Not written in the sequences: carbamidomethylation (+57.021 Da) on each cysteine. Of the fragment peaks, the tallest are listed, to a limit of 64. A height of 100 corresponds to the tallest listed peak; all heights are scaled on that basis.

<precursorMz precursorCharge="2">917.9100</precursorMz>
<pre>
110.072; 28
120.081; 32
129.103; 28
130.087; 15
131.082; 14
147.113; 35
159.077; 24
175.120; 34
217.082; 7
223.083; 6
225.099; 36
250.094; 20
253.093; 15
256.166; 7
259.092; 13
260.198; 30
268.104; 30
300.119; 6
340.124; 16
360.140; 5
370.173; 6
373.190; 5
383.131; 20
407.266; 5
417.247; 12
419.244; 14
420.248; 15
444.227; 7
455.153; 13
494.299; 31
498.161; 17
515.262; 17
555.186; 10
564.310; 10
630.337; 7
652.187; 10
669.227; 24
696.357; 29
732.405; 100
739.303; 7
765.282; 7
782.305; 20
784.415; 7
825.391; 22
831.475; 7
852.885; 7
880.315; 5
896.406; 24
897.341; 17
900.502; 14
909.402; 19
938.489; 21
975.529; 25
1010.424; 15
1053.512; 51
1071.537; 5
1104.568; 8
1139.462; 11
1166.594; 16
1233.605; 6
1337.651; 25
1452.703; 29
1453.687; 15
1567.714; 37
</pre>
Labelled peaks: 110.072 (H immonium); 120.081 (F immonium); 129.103 (y1-18); 130.087 (y1-17); 147.113 (y1); 217.082 (internal-ES); 225.099 (internal-HD-28); 250.094 (b2-18); 253.093 (internal-HD); 260.198 (y2); 268.104 (b2); 383.131 (b3); 407.266 (y3); 494.299 (y4); 498.161 (b4); 555.186 (b5); 652.187 (b6-17); 669.227 (b6); 696.357 (y6); 765.282 (b7-17); 782.305 (b7); 825.391 (y7); 852.885 (y15^2+); 880.315 (b8-17); 897.341 (b8); 909.402 (prec-17^2+); 938.489 (y8); 1010.424 (b9); 1053.512 (y9); 1139.462 (b10); 1166.594 (y10); 1337.651 (y12); 1452.703 (y13); 1567.714 (y14)
Peptide: [Carbamyl]-SHDDGNIDLESDSFLK (confident)
Modifications: carbamylation on the N-terminus | Elemental formula: C76H115N21O32 | Calculated monoisotopic mass: 1833.8017 Da | Error: +2.0 ppm | Matched intensity: 62% | Bonds covered: 14 of 15 | Source protein: Protein SON (SON, P18583) | Location: 142-157 | Taxon: Homo sapiens | Neutral mass: 1833.805 Da | Stretches of unproven order: S11-D12

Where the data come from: Material from Homo sapiens was analysed. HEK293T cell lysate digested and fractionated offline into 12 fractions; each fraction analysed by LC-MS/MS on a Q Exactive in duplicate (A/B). Conditions of this sample: strain: HEK293T; material: cells; method: Q Exactive, data-dependent MS/MS. enzyme=trypsin. Fragmentation mode: HCD.